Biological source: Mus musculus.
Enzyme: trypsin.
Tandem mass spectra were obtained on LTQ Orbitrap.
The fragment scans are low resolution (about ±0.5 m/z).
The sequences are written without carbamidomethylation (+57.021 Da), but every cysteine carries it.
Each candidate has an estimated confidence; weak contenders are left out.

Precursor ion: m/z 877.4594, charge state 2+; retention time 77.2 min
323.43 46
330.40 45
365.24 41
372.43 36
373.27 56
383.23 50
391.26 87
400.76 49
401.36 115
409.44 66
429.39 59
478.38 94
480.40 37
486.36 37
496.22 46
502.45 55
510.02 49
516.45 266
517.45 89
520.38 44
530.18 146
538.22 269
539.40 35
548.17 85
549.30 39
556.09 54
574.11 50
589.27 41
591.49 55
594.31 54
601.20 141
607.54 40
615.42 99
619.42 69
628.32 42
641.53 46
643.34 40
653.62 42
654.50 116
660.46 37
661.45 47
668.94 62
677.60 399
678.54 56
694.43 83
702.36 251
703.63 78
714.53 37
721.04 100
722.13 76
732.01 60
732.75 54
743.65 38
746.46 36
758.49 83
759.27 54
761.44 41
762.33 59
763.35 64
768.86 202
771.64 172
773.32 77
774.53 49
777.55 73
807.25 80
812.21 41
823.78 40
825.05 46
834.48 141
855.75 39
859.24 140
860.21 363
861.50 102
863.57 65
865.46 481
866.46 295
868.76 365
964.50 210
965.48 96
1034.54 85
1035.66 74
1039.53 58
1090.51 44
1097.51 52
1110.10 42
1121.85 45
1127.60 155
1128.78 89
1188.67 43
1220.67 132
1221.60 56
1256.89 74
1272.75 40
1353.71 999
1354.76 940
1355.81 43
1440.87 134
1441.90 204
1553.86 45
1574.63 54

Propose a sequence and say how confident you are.
ISLSPEYVYSVSTFR[Label:13C(6)]
Chance of being right: 0.99

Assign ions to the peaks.
373.27 (a_4) | 383.23 (b_4-H2O) | 401.36 (b_4) | 429.39 (y_3) | 480.40 (b_5-H2O) | 516.45 (y_4) | 517.45 (y_4 iso1) | 615.42 (y_5) | 677.60 (y_11++) | 702.36 (y_6) | 721.04 (y_12++) | 777.55 (y_13++) | 861.50 (a_8) | 865.46 (y_7) | 866.46 (y_7 iso1) | 868.76 (parent-H2O++) | 964.50 (y_8) | 965.48 (y_8 iso1) | 1034.54 (b_9-H2O) | 1127.60 (y_9) | 1128.78 (y_9 iso1) | 1220.67 (b_11-H2O) | 1221.60 (b_11-H2O iso1) | 1353.71 (y_11) | 1354.76 (y_11 iso1) | 1440.87 (y_12) | 1553.86 (y_13)

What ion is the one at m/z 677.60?
That peak, m/z 677.60, is y_11++: the last 11 residues (PEYVYSVSTFR), charge 2+.

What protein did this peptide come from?
Collagen alpha-3(VI) chain (Col6a3, E9PWQ3), residues 1378 to 1392.

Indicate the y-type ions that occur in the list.
y3, y4, y5, y6, y7, y8, y9, y11, y12 and y13.